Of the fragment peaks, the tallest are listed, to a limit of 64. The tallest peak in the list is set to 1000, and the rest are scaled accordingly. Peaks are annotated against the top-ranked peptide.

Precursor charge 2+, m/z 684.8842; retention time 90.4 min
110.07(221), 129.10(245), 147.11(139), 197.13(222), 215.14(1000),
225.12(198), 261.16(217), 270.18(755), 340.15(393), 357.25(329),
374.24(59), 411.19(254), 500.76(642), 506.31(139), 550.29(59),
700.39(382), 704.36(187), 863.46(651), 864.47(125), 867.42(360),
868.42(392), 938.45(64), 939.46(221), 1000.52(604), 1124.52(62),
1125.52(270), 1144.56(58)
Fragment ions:
270.18,b3
863.46,y8
500.76,y9 2+
1000.52,y9
700.39,y7
357.25,y3
129.10,a2
110.07,imm H
506.31,b5
147.11,y1
550.29,y10 2+
Suggested sequence: GVIVHYGGQTPLK 0.99
Mods: none; Chemical formula: C63H101N17O17; Precursor mass error: -1.7 ppm; Bond coverage: 6 of 12; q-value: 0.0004; Source protein: Carbamoyl phosphate synthase large chain (carB, Q88DU6); Location: 636-648; Precursor neutral mass: 1367.754 Da
Apparently also in the isolation window: EIDAAYNTDIGGK, charge 2, m/z 683.83; its peaks: y3 261.16, y4 374.24, y7 704.36, y8 867.42, y9 938.45, y11 1124.52

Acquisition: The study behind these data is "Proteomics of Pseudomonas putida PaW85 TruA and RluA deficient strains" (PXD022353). Species sampled: Pseudomonas putida KT2440. Protease: trypsin. The instrument was LTQ Orbitrap XL.